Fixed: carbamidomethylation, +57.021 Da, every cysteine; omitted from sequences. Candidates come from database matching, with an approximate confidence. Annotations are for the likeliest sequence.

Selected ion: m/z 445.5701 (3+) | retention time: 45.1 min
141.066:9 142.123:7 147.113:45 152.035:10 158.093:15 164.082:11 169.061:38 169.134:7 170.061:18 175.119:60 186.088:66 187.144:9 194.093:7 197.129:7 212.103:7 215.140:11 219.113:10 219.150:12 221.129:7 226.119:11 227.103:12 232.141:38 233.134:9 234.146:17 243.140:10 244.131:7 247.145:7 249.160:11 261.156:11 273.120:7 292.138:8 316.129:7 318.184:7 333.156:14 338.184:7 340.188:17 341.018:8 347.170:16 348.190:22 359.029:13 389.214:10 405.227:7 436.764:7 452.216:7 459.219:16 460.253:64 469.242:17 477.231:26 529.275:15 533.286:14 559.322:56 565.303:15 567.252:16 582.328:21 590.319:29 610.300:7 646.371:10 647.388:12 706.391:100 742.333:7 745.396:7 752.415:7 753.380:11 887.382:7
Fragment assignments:
147.11  y1+
261.16  y2+
348.19  y3+
477.23  y4+
590.32  y5+
753.38  y6+
469.24  b4+
582.33  b5+
745.40  b6+
244.13  y2-NH3+
459.22  y4-H2O+
226.12  b2-NH3+
452.22  b4-NH3+
565.30  b5-NH3+
340.19  PEI internal
First choice: KNPEIYLESNK
ID confidence: secure
PTMs: none | Molecular formula: C59H95N15O20 | Mass error: +0.5 ppm | Explained intensity: 24% | Protein: Multiple inositol polyphosphate phosphatase 1 (A0A8R2AR02) | Observed mass: 1333.688 Da | Order not shown by the fragments: K1-E4

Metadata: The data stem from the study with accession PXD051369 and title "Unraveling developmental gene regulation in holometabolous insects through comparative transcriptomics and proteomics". Organism(s): Bombyx mori. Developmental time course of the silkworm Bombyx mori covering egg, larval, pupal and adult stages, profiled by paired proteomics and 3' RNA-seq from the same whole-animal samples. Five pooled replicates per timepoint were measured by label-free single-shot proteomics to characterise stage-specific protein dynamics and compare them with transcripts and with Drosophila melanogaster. Conditions of this sample: material: whole animal; time: pupa, day 3 post-pupation; stage: pupa. Enzymatic digestion was performed using trypsin. Mass spectrometer Orbitrap Exploris 480, fragmentation HCD.